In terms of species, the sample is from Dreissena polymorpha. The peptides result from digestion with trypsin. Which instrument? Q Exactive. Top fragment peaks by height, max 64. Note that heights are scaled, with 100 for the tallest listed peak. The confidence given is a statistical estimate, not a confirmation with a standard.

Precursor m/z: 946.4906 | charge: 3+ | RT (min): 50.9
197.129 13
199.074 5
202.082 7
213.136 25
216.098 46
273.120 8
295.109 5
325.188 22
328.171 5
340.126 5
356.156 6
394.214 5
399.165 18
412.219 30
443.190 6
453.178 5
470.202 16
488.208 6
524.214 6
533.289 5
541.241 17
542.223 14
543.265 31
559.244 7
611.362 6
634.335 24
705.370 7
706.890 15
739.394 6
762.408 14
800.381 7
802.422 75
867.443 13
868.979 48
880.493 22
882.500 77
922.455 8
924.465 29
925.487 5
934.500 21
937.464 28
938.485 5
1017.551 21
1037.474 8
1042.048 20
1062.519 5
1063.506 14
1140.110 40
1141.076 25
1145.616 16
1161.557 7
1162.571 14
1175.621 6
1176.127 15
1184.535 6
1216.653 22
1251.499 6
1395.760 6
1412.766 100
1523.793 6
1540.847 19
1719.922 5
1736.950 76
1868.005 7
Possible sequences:
* NTNSAAPVSQMPVQPVAQSKPAPGFGTR 90%
Modifications: none
Chemical formula: C122H197N37O39S
Bond coverage: 14 of 27
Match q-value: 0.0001
Residues the ladder does not order: N1-T2, N3-A5, P7-V8, S9-Q10, P12-V13, P15-V16, S19-K20, P23-R28
Peak assignments: 634.34 y6 | 705.37 y7 | 802.42 y8 | 1017.55 y10 | 1145.62 y11 | 1216.65 y12 | 1412.77 y14 | 706.89 y14++ | 1540.85 y15 | 1736.95 y17 | 868.98 y17++ | 1868.01 y18 | 934.50 y18++ | 1042.05 y20++ | 1140.11 y22++ | 1175.62 y23++ | 216.10 b2 | 488.21 b5 | 559.24 b6 | 1395.76 y14-NH3 | 1523.79 y15-NH3 | 762.41 y15-NH3++ | 1719.92 y17-NH3 | 925.49 y18-H2O++ | 199.07 b2-NH3 | 399.17 b4-H2O | 470.20 b5-H2O | 541.24 b6-H2O | 542.22 b6-NH3 | 197.13 PV internal | 202.08 NS internal | 273.12 NSA internal | 325.19 PVQ internal | 328.17 MPV internal | 412.22 PVSQ internal | 543.27 PVSQM internal | 1176.13 y23++ 13C